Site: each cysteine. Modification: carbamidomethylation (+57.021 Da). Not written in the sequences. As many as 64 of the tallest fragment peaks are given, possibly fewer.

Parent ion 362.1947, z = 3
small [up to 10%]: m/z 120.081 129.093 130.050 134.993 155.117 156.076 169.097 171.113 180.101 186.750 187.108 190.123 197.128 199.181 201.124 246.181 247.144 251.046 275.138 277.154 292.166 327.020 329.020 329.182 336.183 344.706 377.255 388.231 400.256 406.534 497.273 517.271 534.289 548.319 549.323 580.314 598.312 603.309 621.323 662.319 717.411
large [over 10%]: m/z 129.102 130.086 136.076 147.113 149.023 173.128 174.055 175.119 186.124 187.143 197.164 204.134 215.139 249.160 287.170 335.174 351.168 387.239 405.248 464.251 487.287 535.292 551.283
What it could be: {"KYLESLM[+15.9949]GK": "very high"}
Modifications: oxidation on M7
Chemical formula: C48H81N11O15S
Precursor error: -1.1 ppm
Explained intensity: 66%
Cleavages seen: 7 of 8
Protein: VIP peptides (VIP, P01282)
Taxon: Homo sapiens
Precursor neutral mass: 1083.562 Da
What each peak is: 129.102 (y1-18) | 204.134 (y2) | 147.113 (y1) | 351.168 (y3) | 287.170 (y3-64) | 551.283 (y5) | 405.248 (b3) | 130.086 (y1-17) | 487.287 (y5-64) | 136.076 (Imm-Y) | 464.251 (y4) | 387.239 (b3-18) | 173.128 (int. SL-28) | 186.124 (y2-18) | 249.160 (int. YL-28) | 400.256 (y4-64) | 201.124 (int. SL) | 292.166 (b2) | 377.255 (a3) | 662.319 (y6-18) | 275.138 (b2-17) | 603.309 (b5-18) | 534.289 (b4) | 621.323 (b5) | 187.108 (y2-17) | 517.271 (b4-17) | 277.154 (int. YL)

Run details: Organism(s): Homo sapiens. Digestion was done with trypsin. Fragmentation method: HCD.